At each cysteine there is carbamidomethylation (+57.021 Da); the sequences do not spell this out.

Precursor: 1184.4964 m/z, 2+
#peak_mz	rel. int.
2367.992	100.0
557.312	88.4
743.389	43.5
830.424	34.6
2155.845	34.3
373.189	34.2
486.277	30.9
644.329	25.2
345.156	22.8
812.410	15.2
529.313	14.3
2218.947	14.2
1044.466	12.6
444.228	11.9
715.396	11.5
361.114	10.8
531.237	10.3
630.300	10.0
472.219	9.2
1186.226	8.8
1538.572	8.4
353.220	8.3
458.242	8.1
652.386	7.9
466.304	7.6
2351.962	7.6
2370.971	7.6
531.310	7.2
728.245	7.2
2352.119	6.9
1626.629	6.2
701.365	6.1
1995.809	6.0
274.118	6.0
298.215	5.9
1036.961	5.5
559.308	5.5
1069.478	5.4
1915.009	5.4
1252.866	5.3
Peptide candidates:
#1 IVCLAWSPDNEHFASGGMDMM, very likely
Modifications: only the fixed ones | Chemical formula: C101H150N26O32S4 | Bond coverage: 9 of 20 | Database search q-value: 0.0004 | Source protein: WD repeat-containing protein 1 (WDR1, O75083) | Position in protein: 535-555 | Specificity: one end was not made by the enzyme
Peak assignments: y7 (728.245), y14 (1538.572), y18 (1995.809), y19 (2155.845), b3 (373.189), b4 (486.277), b5 (557.312), b6 (743.389), b7 (830.424), b19^2 (1044.466), b20 (2218.947), b7-H2O (812.410), a6 (715.396), precursor (2367.992), internal WS (274.118), internal AWS (345.156), internal VCLA (444.228), internal LAWS (458.242), internal CLAW (531.237)

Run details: Origin (species): Homo sapiens. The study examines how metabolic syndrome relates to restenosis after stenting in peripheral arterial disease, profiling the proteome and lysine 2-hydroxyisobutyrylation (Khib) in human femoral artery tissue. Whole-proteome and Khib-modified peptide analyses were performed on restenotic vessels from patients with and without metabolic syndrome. The sample was digested using trypsin. Which instrument? timsTOF Pro. Charge deconvolution was applied to those fragments whose charge was readable.